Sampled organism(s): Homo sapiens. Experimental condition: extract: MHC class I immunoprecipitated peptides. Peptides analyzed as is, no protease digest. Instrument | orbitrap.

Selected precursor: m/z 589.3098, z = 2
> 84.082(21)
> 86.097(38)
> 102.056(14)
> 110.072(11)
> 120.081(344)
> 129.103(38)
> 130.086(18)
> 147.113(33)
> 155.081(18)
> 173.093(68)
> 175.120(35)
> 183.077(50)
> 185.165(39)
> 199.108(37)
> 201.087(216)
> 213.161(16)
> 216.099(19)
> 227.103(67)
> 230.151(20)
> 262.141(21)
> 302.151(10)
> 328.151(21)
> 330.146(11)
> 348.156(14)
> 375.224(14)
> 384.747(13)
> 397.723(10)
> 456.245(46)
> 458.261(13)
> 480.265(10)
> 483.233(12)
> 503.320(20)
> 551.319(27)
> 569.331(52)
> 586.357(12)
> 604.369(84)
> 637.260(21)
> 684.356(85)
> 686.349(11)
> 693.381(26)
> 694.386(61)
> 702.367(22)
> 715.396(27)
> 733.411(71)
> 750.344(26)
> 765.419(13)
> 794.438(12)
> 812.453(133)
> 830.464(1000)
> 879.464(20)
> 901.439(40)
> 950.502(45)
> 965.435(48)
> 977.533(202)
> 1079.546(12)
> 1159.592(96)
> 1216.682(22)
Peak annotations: 147.11: y1 +K; 262.14: y2 +D; 375.22: y3 +L; 503.32: y4 +K; 604.37: y5 +T; 733.41: y6 +E; 830.46: y7 +P; 977.53: y8 +F; 201.09: b2 +EA; 348.16: b3 +F; 129.10: y1-H2O; 130.09: y1-NH3; 586.36: y5-H2O; 715.40: y6-H2O; 812.45: y7-H2O; 480.27: y8-H2O++; 183.08: b2-H2O; 330.15: b3-H2O; 102.06: a1; 173.09: a2; 199.11: internal-PE-CO; 227.10: internal-PE; 230.15: internal-TK; 328.15: internal-PET; 456.25: internal-PETK; 458.26: internal-TKLD; 569.33: internal-PETKL; 684.36: internal-PETKLD; 84.08: immonium K-NH3; 86.10: immonium L/I; 120.08: immonium F
Ranked matches:
  EAFPETKLDK | 0.99
Modified residues: none
Molecular formula: C53H84N12O18
Theoretical neutral mass: 1176.6027 Da
Cleavages seen: 8 of 9
Species: Homo sapiens
Stretches of unproven order: E1-A2